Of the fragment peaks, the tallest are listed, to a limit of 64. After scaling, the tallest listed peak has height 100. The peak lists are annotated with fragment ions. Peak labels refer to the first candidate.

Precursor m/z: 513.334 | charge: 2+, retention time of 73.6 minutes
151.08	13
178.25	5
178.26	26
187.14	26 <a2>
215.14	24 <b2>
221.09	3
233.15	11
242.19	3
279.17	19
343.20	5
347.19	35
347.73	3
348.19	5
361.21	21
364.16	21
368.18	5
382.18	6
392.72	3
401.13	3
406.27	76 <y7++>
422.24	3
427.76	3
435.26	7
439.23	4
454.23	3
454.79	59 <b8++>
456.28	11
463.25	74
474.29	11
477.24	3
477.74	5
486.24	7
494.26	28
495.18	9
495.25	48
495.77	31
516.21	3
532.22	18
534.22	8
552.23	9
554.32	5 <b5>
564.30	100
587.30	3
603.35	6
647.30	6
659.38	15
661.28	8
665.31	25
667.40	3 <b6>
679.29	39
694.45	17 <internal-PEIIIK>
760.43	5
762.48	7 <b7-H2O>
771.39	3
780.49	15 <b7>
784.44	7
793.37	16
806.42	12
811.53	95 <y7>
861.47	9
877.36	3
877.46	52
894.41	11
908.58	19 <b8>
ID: TIPEIIIKV [90%]
Modifications: none
Calculated mass: 1024.6532 Da
Explained intensity: 30%
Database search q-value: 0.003
Precursor neutral mass: 1024.653 Da
Order not shown by the fragments: T1-I2, P3-I5
Looks chimeric with: VTYVPVTTF, 2+, precursor 513.78. Ions: 368.18 y3 | 463.25 b4 | 564.30 y5 | 659.38 b6 | 861.47 b8

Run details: The sample comes from Homo sapiens. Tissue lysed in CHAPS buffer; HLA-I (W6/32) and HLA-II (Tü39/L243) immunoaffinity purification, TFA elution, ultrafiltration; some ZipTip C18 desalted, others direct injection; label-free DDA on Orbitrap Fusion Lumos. The peptides went into the measurement without being digested by a protease. Spectra from Orbitrap Fusion Lumos, fragmentation method CID.